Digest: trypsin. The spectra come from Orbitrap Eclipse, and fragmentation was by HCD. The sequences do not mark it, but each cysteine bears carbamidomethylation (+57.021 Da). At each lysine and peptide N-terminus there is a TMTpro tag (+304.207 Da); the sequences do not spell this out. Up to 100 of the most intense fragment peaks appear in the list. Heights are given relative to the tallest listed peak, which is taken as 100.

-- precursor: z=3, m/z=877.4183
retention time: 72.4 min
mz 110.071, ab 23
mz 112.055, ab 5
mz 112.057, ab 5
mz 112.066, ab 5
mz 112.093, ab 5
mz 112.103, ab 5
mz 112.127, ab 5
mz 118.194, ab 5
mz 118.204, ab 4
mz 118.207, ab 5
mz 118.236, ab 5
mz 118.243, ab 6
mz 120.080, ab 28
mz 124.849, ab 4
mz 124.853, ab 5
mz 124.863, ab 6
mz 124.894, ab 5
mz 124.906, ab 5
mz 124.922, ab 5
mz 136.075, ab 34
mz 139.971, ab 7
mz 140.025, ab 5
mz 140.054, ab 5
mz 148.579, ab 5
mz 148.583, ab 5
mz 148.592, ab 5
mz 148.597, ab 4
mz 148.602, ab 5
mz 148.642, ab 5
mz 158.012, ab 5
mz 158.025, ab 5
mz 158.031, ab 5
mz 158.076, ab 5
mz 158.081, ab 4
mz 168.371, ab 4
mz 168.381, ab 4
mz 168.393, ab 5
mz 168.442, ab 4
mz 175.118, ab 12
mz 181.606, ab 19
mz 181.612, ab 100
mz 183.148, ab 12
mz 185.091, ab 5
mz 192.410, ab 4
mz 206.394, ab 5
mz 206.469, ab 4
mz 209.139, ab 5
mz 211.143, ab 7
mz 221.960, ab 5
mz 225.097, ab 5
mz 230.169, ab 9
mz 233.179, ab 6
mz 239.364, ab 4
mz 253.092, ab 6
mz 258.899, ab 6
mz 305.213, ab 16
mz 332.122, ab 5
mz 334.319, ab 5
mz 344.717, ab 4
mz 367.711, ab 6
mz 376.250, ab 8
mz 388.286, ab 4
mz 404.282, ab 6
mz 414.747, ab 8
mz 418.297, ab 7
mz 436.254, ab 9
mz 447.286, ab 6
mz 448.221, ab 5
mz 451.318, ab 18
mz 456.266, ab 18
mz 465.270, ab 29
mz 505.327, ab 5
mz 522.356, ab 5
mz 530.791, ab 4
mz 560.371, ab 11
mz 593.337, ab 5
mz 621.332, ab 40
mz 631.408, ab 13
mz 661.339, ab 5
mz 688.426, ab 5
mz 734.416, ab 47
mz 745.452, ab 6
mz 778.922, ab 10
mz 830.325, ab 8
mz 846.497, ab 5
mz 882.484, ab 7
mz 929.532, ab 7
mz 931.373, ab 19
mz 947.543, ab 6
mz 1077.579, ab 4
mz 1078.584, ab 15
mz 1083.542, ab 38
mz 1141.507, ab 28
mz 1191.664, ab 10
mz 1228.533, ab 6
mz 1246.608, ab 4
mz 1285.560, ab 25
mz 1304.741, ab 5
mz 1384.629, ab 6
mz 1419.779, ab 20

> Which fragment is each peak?
175.118 -> y1, 830.325 -> y6, 931.373 -> y7, 1141.507 -> y9, 1228.533 -> y10, 1285.560 -> y11, 1384.629 -> y12, 436.254 -> b1, 621.332 -> b3, 734.416 -> b4, 1083.542 -> b7, 1246.608 -> b8, 593.337 -> a3, 120.080 -> immonium F, 136.075 -> immonium Y, 305.213 -> whole tag

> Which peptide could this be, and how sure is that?
MGQLFSDYVGSPITCTCFSR
Certainty: 0.99

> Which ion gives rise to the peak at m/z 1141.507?
The signal at m/z 1141.507 is annotated y9: the last 9 residues (PITCTCFSR), charge 1+.

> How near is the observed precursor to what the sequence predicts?
Theory gives m/z 877.4173; the error is then +1.2 ppm.

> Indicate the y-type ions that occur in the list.
y1, y6, y7, y9, y10, y11 and y12.